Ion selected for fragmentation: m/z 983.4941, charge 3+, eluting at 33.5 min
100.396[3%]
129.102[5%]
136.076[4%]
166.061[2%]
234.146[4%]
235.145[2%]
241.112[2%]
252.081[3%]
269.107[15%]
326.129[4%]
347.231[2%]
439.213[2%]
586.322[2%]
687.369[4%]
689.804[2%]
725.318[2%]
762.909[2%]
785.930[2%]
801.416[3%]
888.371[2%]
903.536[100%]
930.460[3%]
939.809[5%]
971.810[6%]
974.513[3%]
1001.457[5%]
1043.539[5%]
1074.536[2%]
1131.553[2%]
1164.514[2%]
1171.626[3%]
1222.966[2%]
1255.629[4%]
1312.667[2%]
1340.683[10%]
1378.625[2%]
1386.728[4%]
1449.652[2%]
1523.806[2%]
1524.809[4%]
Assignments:
234.146 y2
347.231 y3
687.369 y6
801.416 y7
930.460 y8
1043.539 y9
1171.626 y10
586.322 y10++
1386.728 y12
785.930 y14++
974.513 y17++
1255.629 y22++
1340.683 y24++
939.809 y25+++
269.107 b2
326.129 b3
439.213 b4
888.371 b8
1001.457 b9
1164.514 b10
1378.625 b12
689.804 b12++
1449.652 b13
1074.536 b19++
1131.553 b20++
129.102 y1-H2O
241.112 a2
136.076 imm. Y
Candidate: MHGLGNDYIYVDAISQKIENPNEISK
How sure: 99%
Calculated mass: 2947.4386 Da
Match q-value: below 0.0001
Taxon: Methanococcus maripaludis
Neutral mass: 2947.460 Da
Order taken from the database: G5-Y8, V11-D12, S15-Q16, P21-E23, S25-K26

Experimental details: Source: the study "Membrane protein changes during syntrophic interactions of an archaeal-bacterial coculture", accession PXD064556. The study covers Nitratidesulfovibrio vulgaris str. Hildenborough and Methanococcus maripaludis S2. Sample conditions: treatment: monoculture; material: whole cells; medium: CCMA medium, anaerobic, 37 °C; time: stationary phase. Peptides were produced with trypsin as the protease. Setup: Orbitrap Exploris 480, HCD.